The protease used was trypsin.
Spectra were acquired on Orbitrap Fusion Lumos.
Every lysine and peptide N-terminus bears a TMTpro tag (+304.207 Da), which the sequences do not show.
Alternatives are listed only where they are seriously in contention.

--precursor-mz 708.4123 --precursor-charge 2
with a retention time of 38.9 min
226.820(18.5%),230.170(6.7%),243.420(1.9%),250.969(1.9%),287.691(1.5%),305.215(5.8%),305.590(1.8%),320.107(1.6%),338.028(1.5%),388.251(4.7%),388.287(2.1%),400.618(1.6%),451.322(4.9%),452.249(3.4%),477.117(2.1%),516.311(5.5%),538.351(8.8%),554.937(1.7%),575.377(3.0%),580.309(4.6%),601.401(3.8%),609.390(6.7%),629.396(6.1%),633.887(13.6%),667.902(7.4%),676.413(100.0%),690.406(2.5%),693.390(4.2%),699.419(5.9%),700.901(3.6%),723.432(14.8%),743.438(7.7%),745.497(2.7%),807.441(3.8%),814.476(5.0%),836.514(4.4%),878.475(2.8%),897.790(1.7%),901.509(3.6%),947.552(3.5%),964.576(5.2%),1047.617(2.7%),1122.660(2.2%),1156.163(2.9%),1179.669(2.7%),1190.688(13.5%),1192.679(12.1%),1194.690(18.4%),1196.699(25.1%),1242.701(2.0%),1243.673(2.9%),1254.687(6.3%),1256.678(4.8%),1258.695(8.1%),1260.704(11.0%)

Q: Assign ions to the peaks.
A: 451.322 y1 | 538.351 y2 | 609.390 y3 | 723.432 y4 | 836.514 y5 | 964.576 y6 | 452.249 b1 | 580.309 b2 | 693.390 b3 | 807.441 b4 | 878.475 b5 | 947.552 y6-NH3 | 516.311 b2-CH4SO | 629.396 b3-CH4SO | 743.438 b4-CH4SO | 814.476 b5-CH4SO | 901.509 b6-CH4SO | 676.413 prec-CH4SO(2+) | 699.419 prec-H2O(2+) | 305.215 whole tag

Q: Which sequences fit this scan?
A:
- M[Oxidation]QINASK (0.99)

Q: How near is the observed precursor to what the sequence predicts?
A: theoretical_mz=708.4122; error=+0.1 ppm.

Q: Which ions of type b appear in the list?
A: b1, b2, b3, b4 and b5.